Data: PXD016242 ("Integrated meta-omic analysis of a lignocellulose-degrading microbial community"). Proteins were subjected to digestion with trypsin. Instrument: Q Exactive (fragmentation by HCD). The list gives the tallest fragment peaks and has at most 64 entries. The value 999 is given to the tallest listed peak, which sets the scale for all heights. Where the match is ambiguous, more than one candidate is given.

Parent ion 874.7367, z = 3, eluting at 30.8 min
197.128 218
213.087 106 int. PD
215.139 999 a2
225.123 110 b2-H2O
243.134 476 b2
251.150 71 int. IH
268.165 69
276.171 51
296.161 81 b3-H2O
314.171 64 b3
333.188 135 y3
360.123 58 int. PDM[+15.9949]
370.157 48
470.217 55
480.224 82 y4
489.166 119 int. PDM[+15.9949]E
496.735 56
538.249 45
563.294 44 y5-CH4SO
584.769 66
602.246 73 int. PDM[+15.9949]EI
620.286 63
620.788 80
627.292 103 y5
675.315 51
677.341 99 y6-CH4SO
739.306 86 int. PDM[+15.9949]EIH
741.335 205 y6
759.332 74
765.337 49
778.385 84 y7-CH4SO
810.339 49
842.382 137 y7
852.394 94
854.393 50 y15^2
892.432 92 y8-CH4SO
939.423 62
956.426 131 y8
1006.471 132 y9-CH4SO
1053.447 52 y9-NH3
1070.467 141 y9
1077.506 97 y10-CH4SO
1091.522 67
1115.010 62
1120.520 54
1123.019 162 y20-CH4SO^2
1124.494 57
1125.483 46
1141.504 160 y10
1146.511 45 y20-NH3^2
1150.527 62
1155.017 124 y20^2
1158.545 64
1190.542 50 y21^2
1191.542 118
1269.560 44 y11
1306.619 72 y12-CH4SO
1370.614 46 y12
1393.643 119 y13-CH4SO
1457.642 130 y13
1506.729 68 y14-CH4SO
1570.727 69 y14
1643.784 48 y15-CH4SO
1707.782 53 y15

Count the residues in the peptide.
23 residues long.

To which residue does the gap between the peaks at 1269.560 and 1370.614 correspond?
The observed gap, 101.054, agrees with the residue mass of threonine (T), 101.048.

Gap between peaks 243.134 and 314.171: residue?
That is a gap of 71.037, so it matches alanine (A) (residue mass 71.037).

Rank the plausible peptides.
EIAPDM[+15.9949]EIHLSTQANNTNFM[+15.9949]SAR (99%)

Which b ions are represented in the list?
b2 and b3.

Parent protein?
Peptidase U32 (Cthe_1010, A3DE63, Acetivibrio thermocellus), residues 106 to 128.

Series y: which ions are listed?
y3, y4, y5, y6, y7, y8, y9, y10, y11, y12, y13, y14, y15, y20 and y21.

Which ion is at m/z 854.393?
Ion: y15^2. m/z: 854.393. Corresponds to the last 15 residues (HLSTQANNTNFMSAR), charge 2+.